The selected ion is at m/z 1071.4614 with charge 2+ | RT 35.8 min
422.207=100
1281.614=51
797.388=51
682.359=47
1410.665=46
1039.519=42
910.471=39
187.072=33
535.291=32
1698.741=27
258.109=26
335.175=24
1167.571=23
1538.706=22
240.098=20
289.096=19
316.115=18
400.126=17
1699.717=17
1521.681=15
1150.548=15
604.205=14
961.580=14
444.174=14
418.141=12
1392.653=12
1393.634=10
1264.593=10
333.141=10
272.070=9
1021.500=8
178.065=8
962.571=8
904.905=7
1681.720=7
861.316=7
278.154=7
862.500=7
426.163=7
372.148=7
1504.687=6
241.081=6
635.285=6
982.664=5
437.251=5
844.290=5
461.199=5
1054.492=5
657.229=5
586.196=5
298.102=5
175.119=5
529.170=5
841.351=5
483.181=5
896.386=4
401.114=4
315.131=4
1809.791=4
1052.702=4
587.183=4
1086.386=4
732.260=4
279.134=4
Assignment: GEEQC[Carbamidomethyl]QENQELDFISGMK [very strong, 99%]
Elemental formula: C87H136N24O35S2
Calculated mass: 2140.9041 Da
Precursor error: +1.9 ppm
Matched intensity: 83%
Cleavages seen: 15 of 17
Source protein: A-kinase anchor protein 4 (AKAP4, A0A8U0MUB6)
Position in protein: 664-681
Precursor neutral mass: 2140.908 Da
Order not fixed by the main ion series: G1-E2, M17-K18
Labelled peaks: y4 at 422.207; y11 at 1281.614; y7 at 797.388; y6 at 682.359; y12 at 1410.665; y9 at 1039.519; y8 at 910.471; b2 at 187.072; y5 at 535.291; y14 at 1698.741; EQ internal at 258.109; y3 at 335.175; y10 at 1167.571; y13 at 1538.706; EQ-H2O internal at 240.098; QC[Carbamidomethyl] internal at 289.096; b3 at 316.115; EQC[Carbamidomethyl]-H2O internal at 400.126; y13-NH3 at 1521.681; y10-NH3 at 1150.548; b5 at 604.205; b4 at 444.174; EQC[Carbamidomethyl] internal at 418.141; y12-H2O at 1392.653; y12-NH3 at 1393.634; y11-NH3 at 1264.593; y9-H2O at 1021.500; y15-H2O++ at 904.905; y14-NH3 at 1681.720; b7 at 861.316; y2 at 278.154; b4-H2O at 426.163; b5-H2O at 586.196; b3-H2O at 298.102; y15-NH3 at 1809.791; b5-NH3 at 587.183; b9-NH3 at 1086.386; b6 at 732.260

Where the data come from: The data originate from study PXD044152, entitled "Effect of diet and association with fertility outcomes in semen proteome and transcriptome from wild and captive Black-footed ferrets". Material from Mustela nigripes was analysed. Proteins were proteolysed with trypsin.